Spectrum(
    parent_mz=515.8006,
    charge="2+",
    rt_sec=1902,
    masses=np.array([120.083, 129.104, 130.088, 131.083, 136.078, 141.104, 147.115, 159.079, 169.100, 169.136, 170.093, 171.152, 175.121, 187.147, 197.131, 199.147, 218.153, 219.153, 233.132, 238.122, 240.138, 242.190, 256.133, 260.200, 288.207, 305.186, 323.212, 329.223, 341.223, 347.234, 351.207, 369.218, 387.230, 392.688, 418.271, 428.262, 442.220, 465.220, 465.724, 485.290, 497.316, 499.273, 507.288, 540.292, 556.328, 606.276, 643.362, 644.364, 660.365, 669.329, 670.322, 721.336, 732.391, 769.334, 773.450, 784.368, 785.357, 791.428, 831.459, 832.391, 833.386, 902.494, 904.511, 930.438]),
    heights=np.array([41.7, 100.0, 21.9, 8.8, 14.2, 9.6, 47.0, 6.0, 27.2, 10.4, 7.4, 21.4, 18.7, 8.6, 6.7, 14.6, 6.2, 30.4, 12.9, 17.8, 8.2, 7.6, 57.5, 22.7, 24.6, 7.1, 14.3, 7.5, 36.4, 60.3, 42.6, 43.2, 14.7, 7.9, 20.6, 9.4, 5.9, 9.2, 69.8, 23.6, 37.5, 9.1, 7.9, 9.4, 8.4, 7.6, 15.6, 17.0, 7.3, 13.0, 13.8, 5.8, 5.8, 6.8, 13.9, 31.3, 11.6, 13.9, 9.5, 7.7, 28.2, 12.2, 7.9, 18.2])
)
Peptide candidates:
* KELAEELAK (confidence 90%)
Modified residues: none
Mass error: +15.5 ppm
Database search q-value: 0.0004
Protein match: Farnesyl diphosphate synthase (RAK27_06625, A0AAW9JRU1)
Precursor neutral mass: 1029.587 Da
Fragment ions:
- 147.115: y1+
- 218.153: y2+
- 660.365: y6+
- 773.450: y7+
- 387.230: y7++
- 902.494: y8+
- 129.104: y1-H2O+
- 130.088: y1-NH3+
- 240.138: b2-H2O+
- 507.288: precursor-NH3++

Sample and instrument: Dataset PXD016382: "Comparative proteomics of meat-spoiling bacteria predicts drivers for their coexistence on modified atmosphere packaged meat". Sample details: material: bacterial cells; medium: meat simulation medium; time: exponential growth phase. Proteolytic enzyme: trypsin. Mass spectrometer: Q Exactive HF-X. Fragmentation method: HCD.